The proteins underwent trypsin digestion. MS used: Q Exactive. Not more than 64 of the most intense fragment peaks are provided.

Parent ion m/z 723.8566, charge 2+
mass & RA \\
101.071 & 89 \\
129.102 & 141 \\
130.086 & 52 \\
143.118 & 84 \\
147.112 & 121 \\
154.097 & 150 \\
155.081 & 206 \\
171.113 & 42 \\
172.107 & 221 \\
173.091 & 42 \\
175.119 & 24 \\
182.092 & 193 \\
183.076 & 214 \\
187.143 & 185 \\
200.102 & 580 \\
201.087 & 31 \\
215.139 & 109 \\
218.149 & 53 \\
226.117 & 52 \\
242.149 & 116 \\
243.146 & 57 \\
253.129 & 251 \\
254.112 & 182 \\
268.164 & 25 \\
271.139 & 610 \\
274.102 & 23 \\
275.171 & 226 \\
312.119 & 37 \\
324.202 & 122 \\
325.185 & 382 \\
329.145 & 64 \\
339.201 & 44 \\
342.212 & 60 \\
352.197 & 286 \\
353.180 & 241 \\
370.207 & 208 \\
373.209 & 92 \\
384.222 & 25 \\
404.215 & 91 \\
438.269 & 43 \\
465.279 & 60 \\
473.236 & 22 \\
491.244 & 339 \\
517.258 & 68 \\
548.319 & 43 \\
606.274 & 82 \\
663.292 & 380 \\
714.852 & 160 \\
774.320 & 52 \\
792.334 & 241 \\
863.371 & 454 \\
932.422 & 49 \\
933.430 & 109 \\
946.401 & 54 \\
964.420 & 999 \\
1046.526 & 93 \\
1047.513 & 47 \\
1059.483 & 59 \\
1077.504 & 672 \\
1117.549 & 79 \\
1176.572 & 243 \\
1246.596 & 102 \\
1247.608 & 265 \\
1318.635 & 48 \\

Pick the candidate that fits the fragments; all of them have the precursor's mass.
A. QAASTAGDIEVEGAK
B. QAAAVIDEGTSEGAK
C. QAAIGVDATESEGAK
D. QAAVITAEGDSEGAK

Answer: D (QAAVITAEGDSEGAK).

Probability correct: 0.99
What each peak is: 147.112 y1, 218.149 y2, 275.171 y3, 404.215 y4, 491.244 y5, 606.274 y6, 663.292 y7, 792.334 y8, 863.371 y9, 964.420 y10, 1077.504 y11, 1176.572 y12, 1247.608 y13, 1318.635 y14, 200.102 b2, 271.139 b3, 370.207 b4, 129.102 y1-H2O, 130.086 y1-NH3, 473.236 y5-H2O, 774.320 y8-H2O, 946.401 y10-H2O, 1059.483 y11-H2O, 182.092 b2-H2O, 183.076 b2-NH3, 253.129 b3-H2O, 254.112 b3-NH3, 352.197 b4-H2O, 353.180 b4-NH3, 465.279 b5-H2O, 101.071 a1, 172.107 a2, 243.146 a3, 342.212 a4, 714.852 precursor-H2O²⁺, 143.118 int. AV-CO, 155.081 int. TA-H2O, 171.113 int. AV, 173.091 int. TA, 187.143 int. IT-CO, 201.087 int. AE, 215.139 int. IT, 242.149 int. AAV, 274.102 int. SEG